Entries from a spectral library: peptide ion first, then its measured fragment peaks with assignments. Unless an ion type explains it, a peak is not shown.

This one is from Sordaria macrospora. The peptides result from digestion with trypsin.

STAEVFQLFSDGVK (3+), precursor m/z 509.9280
120.081 100 immonium F
129.102 6 y1-H2O
130.086 4 y1-NH3
147.113 9 y1
161.092 10 a2
171.076 6 b2-H2O
173.092 6 int TA
189.087 10 b2
201.087 17 int AE
242.113 10 b3-H2O
260.087 5 int SDG
276.134 9 int FQ
300.156 11 int AEV
303.202 25 y3
359.157 4 int SDGV
361.171 3 a4
371.156 9 b4-H2O
389.166 22 b4
407.157 5 int FSDG
418.231 9 y4
460.240 7 a5
470.224 15 b5-H2O
488.234 20 b5
505.261 35 y5
634.320 5 y6-H2O
635.307 5 b6
652.329 69 y6
765.412 45 y7
876.451 17 b8
893.466 4 y8
1040.531 6 y9
Confidence in the match: almost certain

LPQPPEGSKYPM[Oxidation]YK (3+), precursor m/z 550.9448
129.103 13 y1-H2O
136.076 8 immonium Y
147.113 4 y1
183.149 7 a2
198.124 9 int PQ-CO
211.144 5 b2
226.119 26 int PQ
310.177 5 y2
324.156 3 int PPE
490.267 7 y4-CH4SO
495.240 4 y8²⁺
513.251 6 y13³⁺
554.265 19 y4
596.303 4 int PPEGSK
711.841 3 y12-H2O²⁺
712.332 8 y12-NH3²⁺
717.328 9 y5
989.476 4 y8
1151.577 4 y10-CH4SO
1215.573 25 y10
1248.621 42 y11-CH4SO
1294.615 8 y11-H2O
1312.633 100 y11
Confidence in the match: almost certain